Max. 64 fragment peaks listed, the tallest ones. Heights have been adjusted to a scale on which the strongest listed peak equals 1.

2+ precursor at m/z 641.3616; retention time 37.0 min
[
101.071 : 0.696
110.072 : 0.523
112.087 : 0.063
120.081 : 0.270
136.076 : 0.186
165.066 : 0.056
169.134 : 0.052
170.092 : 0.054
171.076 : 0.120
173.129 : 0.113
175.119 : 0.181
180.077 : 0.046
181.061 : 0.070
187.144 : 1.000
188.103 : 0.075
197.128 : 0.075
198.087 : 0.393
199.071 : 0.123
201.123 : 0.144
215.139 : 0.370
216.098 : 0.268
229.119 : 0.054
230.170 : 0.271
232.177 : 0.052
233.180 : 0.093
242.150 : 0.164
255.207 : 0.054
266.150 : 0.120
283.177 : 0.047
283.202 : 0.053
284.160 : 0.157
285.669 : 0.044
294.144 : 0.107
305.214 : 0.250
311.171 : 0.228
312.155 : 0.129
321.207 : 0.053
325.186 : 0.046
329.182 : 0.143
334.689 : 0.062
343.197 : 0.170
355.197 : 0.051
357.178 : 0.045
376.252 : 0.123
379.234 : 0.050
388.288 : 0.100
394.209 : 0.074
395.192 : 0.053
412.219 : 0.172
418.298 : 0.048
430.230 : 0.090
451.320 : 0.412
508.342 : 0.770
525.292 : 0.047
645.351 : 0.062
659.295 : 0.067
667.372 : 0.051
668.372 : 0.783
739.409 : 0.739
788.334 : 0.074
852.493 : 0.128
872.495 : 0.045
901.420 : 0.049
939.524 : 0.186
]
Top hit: TLQSLAC[Carbamidomethyl]GK[TMTpro]
Match confidence: 0.99
Mods: carbamidomethylation on C7 and a TMTpro tag on K9
Formula: C48[13C]7H97N13[15N]2O17S
Monoisotopic mass: 1280.7083 Da
Intensity explained: 65%
Backbone bonds with an ion: 7 of 8
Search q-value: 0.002
Residues the ladder does not order: T1-L2
Peak labels:
187.144 → a2
668.372 → y3
508.342 → y2
739.409 → y4
101.071 → Imm-Q
451.320 → y1
198.087 → internal-QS-18
215.139 → b2
216.098 → internal-QS
305.214 → tag ion
311.171 → internal-LQS-18
939.524 → y6
412.219 → b4-18
343.197 → b3
242.150 → internal-LQ
201.123 → internal-SL
329.182 → internal-LQS
852.493 → y5
173.129 → internal-SL-28
430.230 → b4
188.103 → internal-QS-28
197.128 → b2-18
525.292 → y7-18(2+)
325.186 → b3-18

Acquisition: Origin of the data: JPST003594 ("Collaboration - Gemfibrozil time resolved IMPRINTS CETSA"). Species of origin: Homo sapiens. PC3 cells treated with gemfibrozil or DMSO, heat-challenged at several temperatures, soluble proteins digested, TMT16 labelled and pooled per temperature, fractionated offline, analysed on a Q Exactive. Conditions of this sample: strain: PC3; fraction: 8. Digestion protease: trypsin. Acquisition: HCD on Q Exactive.